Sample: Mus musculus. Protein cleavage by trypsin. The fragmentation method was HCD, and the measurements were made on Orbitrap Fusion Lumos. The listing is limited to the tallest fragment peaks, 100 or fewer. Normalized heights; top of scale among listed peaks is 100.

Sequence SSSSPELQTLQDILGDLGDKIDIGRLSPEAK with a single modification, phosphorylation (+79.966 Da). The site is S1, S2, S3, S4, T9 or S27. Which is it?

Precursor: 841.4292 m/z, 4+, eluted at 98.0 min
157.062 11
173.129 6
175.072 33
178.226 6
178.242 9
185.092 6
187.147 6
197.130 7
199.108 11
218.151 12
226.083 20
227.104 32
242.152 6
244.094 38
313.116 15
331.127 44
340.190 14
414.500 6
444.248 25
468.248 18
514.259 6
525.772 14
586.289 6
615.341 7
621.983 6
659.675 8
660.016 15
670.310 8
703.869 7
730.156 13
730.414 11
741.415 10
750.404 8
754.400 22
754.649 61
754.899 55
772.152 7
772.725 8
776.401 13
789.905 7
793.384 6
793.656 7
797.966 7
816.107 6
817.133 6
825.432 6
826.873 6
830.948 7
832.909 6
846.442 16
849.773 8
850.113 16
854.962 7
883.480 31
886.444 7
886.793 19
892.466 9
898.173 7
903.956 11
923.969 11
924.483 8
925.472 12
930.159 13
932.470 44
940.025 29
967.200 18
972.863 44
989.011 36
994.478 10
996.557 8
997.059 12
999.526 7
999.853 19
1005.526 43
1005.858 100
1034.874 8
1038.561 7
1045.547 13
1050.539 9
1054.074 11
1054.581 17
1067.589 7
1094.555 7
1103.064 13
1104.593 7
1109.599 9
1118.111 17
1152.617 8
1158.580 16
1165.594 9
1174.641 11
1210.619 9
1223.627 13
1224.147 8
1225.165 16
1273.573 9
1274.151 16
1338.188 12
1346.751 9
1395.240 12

The observation of y17^2 at 932.470, y18^2 at 989.011 and b11 at 1158.580 is consistent with S27 and inconsistent with T9. y17^2 at 932.470, y18^2 at 989.011 and y27^3 at 1005.526 can be explained by S27 but not by S4. S27 fits y17^2 at 932.470, y18^2 at 989.011 and y27^3 at 1005.526; the alternative, S3, fails to. The site is S27: SSSSPELQTLQDILGDLGDKIDIGRLS[Phospho]PEAK.

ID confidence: 99%
Peaks accounted for: 157.062 b2-18; 175.072 b2; 185.092 internal-SP; 199.108 internal-PE-28; 218.151 y2; 227.104 internal-PE; 242.152 internal-LQ; 244.094 b3-18; 331.127 b4-18; 340.190 internal-PEL; 444.248 y4; 468.248 internal-PELQ; 525.772 y9^2; 621.983 y17^3; 659.675 y18^3; 660.016 y18^3 M+1; 670.310 b7-18; 703.869 y12^2; 789.905 y14^2; 816.107 y22^3; 846.442 y15^2; 849.773 y23^3; 850.113 y23^3 M+1; 854.962 y16-98^2; 883.480 y17-98^2; 892.466 y24^3; 903.956 y16^2; 923.969 y17-17^2; 930.159 y25^3; 932.470 y17^2; 940.025 y18-98^2; 989.011 y18^2; 996.557 y19-98^2; 997.059 y19-98^2 M+1; 1005.526 y27^3; 1005.858 y27^3 M+1; 1045.547 y19^2; 1050.539 y9; 1054.074 y20-98^2; 1054.581 y20-98^2 M+1; 1067.589 y10-98; 1094.555 y20-17^2; 1103.064 y20^2; 1118.111 y21-98^2; 1158.580 b11; 1174.641 y22-98^2; 1223.627 y22^2; 1225.165 y23-98^2; 1274.151 y23^2; 1338.188 y24^2